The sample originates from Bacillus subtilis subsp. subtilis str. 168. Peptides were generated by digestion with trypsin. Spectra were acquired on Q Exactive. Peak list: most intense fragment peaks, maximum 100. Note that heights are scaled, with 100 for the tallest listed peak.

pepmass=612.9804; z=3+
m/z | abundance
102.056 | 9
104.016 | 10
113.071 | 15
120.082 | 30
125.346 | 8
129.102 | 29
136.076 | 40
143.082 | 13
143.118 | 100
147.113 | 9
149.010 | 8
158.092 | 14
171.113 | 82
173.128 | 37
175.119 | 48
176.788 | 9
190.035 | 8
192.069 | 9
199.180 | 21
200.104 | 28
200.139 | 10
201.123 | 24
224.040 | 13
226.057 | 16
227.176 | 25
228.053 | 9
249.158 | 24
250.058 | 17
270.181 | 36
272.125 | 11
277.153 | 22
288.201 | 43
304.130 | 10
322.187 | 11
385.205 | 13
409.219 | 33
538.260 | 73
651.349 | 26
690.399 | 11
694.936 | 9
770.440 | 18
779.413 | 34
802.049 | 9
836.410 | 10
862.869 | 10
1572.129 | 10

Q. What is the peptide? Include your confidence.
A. GIVAQNLTNM[+15.9949]QIESFR
Reliability: 0.99

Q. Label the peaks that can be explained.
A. 102.056 = E immonium, 120.082 = F immonium, 143.118 = a2, 158.092 = y1-NH3, 171.113 = b2, 175.119 = y1, 200.104 = internal AQ, 270.181 = b3, 322.187 = y2, 409.219 = y3, 538.260 = y4, 651.349 = y5